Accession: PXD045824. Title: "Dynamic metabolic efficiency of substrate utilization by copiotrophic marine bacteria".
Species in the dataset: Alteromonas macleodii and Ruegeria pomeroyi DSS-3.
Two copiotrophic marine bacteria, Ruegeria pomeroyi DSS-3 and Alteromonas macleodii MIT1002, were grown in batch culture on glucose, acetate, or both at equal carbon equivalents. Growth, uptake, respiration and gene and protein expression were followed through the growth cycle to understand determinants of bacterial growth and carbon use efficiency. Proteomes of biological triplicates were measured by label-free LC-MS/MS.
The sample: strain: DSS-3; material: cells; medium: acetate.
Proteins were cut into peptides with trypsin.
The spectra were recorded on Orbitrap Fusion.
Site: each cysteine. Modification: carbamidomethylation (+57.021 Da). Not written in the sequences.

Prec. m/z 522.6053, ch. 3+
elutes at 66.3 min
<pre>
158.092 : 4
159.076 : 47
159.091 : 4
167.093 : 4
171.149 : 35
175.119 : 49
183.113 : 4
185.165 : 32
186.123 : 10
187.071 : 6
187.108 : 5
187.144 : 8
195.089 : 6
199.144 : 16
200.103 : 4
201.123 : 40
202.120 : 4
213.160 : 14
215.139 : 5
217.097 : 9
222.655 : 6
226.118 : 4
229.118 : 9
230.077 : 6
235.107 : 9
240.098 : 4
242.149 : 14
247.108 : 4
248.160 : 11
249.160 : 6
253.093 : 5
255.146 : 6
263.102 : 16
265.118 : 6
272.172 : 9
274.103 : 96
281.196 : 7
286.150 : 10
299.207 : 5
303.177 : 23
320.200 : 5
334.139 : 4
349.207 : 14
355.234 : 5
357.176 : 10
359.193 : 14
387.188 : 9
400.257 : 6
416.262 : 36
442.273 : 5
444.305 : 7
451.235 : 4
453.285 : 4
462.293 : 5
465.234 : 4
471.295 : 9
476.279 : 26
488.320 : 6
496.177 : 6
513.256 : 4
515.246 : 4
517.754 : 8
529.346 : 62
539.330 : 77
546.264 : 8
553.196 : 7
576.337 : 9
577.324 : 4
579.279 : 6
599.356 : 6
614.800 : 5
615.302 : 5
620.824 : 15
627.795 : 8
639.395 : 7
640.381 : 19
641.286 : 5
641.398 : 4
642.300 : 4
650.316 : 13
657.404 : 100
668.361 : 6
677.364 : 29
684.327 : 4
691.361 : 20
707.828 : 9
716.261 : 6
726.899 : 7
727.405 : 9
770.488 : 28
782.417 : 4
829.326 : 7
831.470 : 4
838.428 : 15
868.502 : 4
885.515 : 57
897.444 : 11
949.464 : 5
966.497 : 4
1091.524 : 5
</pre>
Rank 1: VVIYGHDQDPGLPR (99%)
Modified residues: none; Error: -3.6 ppm; Explained intensity: 18%; Neutral mass: 1564.794 Da; Order not shown by the fragments: Q8-D9, G11-L12
Peak identities:
175.119	y1+
272.172	y2+
442.273	y4+
539.330	y5+
782.417	y7+
897.444	y8+
517.754	y9++
1091.524	y10+
546.264	y10++
627.795	y11++
199.144	b2+
158.092	y1-NH3+
255.146	y2-NH3+
171.149	a2+
Likely also present: GKLTAQQFDNLTTK [z=3] - b2+ 186.123, y2+ 248.160, b3+ 299.207, y3+ 349.207, b4+ 400.257, y4+ 462.293, b5+ 471.295, y5+ 576.337, y6+ 691.361, b7+ 727.405, y7+ 838.428